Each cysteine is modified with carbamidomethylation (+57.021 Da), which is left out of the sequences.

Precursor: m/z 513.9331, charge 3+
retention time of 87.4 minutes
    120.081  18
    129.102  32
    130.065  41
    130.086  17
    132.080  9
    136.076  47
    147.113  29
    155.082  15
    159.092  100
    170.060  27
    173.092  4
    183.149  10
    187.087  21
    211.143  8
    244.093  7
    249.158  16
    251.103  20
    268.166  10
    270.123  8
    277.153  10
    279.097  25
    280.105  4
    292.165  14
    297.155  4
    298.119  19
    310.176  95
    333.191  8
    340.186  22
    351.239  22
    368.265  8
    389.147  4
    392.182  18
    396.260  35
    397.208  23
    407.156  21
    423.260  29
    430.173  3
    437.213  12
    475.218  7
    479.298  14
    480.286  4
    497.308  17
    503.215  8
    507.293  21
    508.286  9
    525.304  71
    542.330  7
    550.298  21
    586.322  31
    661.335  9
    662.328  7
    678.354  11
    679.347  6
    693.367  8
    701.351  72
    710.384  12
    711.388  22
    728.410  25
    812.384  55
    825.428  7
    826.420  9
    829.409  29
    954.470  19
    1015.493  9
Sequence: KGPLEWQDYIYK (0.99)
PTMs: none
Formula: C74H106N16O20
Calculated monoisotopic mass: 1538.7769 Da
Precursor error: +0.4 ppm
Protein match: Gem-associated protein 6 (GEMIN6, Q8WXD5)
Residues: 7-18
Precursor neutral mass: 1538.777 Da
Order not shown by the fragments: K1-L4
Interpreted peaks:
mz,ion
147.113,y1
310.176,y2
423.260,y3
586.322,y4
701.351,y5
829.409,y6
1015.493,y7
396.260,b4
525.304,b5
711.388,b6
954.470,b8
129.102,y1-H2O
130.086,y1-NH3
292.165,y2-H2O
812.384,y6-NH3
507.293,b5-H2O
693.367,b6-H2O
368.265,a4
497.308,a5
155.082,int(GP)
183.149,int(PL-CO)
211.143,int(PL)
244.093,int(QD)
249.158,int(YI-CO)
251.103,int(DY-CO)
268.166,int(GPL)
277.153,int(YI)
279.097,int(DY)
340.186,int(PLE)
392.182,int(DYI)
397.208,int(GPLE)
407.156,int(QDY)
430.173,int(WQD)
136.076,imm(Y)
159.092,imm(W)

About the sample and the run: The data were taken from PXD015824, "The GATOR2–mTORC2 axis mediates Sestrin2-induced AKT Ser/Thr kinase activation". The material is from Homo sapiens. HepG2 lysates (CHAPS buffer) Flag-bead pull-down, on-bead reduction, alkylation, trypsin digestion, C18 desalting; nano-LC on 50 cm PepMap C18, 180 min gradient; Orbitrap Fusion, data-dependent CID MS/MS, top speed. Sample details: strain: HepG2; material: cell lysate; extract: anti-Flag pull-down; time: 24 h after adenovirus. Proteins were digested with trypsin. These are HCD spectra acquired on Orbitrap Fusion.